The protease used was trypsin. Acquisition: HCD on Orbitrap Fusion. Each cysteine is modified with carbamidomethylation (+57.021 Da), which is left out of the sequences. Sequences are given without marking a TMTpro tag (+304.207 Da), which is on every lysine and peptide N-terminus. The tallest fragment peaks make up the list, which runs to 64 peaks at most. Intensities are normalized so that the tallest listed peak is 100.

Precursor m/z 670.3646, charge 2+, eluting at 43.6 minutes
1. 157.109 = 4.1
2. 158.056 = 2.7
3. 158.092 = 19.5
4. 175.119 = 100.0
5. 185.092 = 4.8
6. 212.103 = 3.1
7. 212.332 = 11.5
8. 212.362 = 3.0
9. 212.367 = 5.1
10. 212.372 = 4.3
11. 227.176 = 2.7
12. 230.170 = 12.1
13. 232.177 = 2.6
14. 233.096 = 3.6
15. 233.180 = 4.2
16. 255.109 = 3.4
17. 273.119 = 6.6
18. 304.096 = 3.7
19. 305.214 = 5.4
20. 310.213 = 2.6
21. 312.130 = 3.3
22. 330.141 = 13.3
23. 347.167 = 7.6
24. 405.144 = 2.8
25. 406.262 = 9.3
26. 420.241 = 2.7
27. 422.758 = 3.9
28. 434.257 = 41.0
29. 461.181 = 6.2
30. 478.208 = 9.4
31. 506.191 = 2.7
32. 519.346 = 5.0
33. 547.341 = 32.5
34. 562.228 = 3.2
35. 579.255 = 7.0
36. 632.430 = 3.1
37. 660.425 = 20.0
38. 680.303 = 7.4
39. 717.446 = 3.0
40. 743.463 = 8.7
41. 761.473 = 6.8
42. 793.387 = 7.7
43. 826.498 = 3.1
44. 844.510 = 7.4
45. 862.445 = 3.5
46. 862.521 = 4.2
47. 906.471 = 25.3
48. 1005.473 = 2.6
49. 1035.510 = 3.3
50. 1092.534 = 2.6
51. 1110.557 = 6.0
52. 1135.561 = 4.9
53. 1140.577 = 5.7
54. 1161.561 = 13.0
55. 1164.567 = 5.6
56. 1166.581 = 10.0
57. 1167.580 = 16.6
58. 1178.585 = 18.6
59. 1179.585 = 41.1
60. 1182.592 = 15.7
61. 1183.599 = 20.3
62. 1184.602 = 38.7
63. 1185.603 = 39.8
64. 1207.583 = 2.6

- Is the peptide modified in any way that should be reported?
  No, there is none to report.

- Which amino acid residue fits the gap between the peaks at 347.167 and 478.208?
  The spacing of 131.041 matches methionine (M), whose residue mass is 131.040.

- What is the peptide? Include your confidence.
  ELLTTMGDR
Est. probability: 0.99

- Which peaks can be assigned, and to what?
  * 175.119 = y(1)
* 434.257 = b(1)
* 547.341 = b(2)
* 906.471 = y(8)
* 660.425 = b(3)
* 158.092 = y(1)-17
* 330.141 = y(3)-17
* 478.208 = y(4)
* 406.262 = a(1)
* 743.463 = b(4)-18
* 793.387 = y(7)
* 347.167 = y(3)
* 680.303 = y(6)
* 844.510 = b(5)-18
* 579.255 = y(5)
* 761.473 = b(4)
* 273.119 = y(2)-17
* 461.181 = y(4)-17
* 305.214 = intact tag
* 519.346 = a(2)
* 862.521 = b(5)
* 157.109 = y(1)-18
* 304.096 = int(MGD)
* 233.096 = int(TM)
* 562.228 = y(5)-17
* 632.430 = a(3)
* 405.144 = int(TMGD)
* 227.176 = int(LL)

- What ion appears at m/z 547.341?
  The peak at m/z 547.341 belongs to b(2), i.e. the first 2 residues (EL), charge 1+.